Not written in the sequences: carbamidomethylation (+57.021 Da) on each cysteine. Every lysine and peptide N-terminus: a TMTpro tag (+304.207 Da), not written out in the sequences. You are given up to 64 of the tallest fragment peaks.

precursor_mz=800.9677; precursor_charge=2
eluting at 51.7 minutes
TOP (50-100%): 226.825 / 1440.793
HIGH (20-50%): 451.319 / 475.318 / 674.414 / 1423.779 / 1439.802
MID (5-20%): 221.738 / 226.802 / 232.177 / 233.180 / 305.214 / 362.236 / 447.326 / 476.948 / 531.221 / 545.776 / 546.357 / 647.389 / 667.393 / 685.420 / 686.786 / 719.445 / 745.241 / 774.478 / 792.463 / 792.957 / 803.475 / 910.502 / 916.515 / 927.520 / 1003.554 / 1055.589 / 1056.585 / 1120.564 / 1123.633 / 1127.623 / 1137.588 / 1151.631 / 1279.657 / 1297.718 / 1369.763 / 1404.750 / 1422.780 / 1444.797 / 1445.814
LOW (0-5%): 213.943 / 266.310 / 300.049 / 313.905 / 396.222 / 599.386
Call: GIAQQNSFK, 99%
Modified residues: only the fixed ones; Elemental formula: C59[13C]14H119N15[15N]4O20; Calculated mass: 1599.9230 Da; Error: -1.3 ppm; Intensity explained: 30%; Cleavages seen: 7 of 8; Observed mass: 1599.921 Da; Residues the ladder does not order: Q5-N6
Annotated peaks:
- 451.32: y(1)
- 674.41: b(4)
- 475.32: b(2)
- 362.24: b(1)
- 546.36: b(3)
- 685.42: y(3)
- 305.21: cleaved tag
- 447.33: a(2)
- 927.52: y(5)
- 1003.55: b(7)
- 916.52: b(6)
- 1055.59: y(6)
- 910.50: y(5)-17

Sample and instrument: Proteolysis was carried out with trypsin. Acquisition instrument: Orbitrap Fusion Lumos.